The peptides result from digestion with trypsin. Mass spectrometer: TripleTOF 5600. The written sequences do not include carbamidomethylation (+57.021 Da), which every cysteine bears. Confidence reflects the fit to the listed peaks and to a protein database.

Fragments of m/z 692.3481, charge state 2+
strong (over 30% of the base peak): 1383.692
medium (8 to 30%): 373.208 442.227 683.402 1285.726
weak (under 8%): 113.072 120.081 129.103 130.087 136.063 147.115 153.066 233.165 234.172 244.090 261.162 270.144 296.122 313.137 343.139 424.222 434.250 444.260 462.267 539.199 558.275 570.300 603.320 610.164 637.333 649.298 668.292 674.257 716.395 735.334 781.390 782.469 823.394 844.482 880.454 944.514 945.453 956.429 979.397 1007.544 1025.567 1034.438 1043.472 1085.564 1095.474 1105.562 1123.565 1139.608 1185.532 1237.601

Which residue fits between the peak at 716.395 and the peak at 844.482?
Observed difference: 128.087. Matching residue: lysine (K). Residue mass: 128.095.

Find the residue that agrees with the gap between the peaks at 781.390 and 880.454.
The distance between the peaks is 99.064, which fits the residue mass of valine (V), 99.068.

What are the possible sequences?
  FLDQVLKS[+79.9663]PEK (confidence 99%)

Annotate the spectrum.
precursor at 1383.692, y4-H3PO4 at 442.227, y3 at 373.208, y6-H3PO4 at 683.402, y9-H3PO4 at 1025.567, a2 at 233.165, F immonium at 120.081, y6 at 781.390, y7-H3PO4 at 782.469, y7 at 880.454, b5 at 603.320, b6 at 716.395, y5 at 668.292, b2 at 261.162, b10-H3PO4^2 at 570.300, b10-H3PO4 at 1139.608, y1-NH3 at 130.087, y1-H2O at 129.103, y1 at 147.115, b7 at 844.482, b10 at 1237.601

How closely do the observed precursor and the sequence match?
Taking 692.3496 as the calculated m/z, the error equals -2.2 ppm.